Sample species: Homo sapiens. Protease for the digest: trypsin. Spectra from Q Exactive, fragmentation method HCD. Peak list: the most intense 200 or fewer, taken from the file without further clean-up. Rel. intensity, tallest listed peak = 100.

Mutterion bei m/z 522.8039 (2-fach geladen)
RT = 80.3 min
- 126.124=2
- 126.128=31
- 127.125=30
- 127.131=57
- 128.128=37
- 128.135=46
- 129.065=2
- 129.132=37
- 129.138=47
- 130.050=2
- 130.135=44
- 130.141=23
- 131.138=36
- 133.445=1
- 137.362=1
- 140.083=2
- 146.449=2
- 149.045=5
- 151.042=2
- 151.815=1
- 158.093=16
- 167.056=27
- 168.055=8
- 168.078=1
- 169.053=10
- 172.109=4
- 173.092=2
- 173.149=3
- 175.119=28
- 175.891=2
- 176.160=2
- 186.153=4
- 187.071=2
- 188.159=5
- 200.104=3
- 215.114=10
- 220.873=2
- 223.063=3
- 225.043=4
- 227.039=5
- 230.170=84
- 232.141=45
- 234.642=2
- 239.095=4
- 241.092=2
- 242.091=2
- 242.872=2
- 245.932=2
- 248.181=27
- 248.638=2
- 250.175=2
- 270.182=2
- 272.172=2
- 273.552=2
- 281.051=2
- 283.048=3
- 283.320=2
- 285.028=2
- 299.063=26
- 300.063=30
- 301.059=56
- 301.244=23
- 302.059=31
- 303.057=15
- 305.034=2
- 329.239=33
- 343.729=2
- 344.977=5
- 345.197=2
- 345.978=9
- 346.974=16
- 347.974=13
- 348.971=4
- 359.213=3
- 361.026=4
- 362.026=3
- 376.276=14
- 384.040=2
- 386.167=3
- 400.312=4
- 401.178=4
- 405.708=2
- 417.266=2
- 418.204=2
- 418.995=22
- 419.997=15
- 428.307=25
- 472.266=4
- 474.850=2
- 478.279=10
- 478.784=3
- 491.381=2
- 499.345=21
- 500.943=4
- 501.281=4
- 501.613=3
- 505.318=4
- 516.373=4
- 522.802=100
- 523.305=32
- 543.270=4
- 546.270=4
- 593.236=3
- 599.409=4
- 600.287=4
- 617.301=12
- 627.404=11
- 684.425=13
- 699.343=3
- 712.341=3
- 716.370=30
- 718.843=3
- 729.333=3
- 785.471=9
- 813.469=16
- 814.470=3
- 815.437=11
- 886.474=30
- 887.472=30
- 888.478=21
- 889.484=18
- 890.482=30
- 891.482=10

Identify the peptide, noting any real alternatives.
[TMT6plex]-VVAQGEGR (confidence 99%)

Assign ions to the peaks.
y1 = 175.12, y2 = 232.14, y4 = 418.20, y6 = 617.30, y7 = 716.37, b1 = 329.24, b2 = 428.31, b3 = 499.35, b4 = 627.40, b5 = 684.43, b6 = 813.47, y1-NH3 = 158.09, y2-NH3 = 215.11, y4-NH3 = 401.18, y7-NH3 = 699.34, a1 = 301.24, a2 = 400.31, a4 = 599.41, a6 = 785.47, precursor²⁺ = 522.80, internal AQGE = 386.17, whole tag = 230.17, reporter ion = 126.12, reporter ion = 126.13, reporter ion = 127.13, reporter ion = 127.13, reporter ion = 128.13, reporter ion = 128.14, reporter ion = 129.13, reporter ion = 129.14, reporter ion = 130.14, reporter ion = 130.14, reporter ion = 131.14, precursor²⁺ iso1 = 523.31, b6 iso1 = 814.47

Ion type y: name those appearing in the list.
y1, y2, y4, y6 and y7.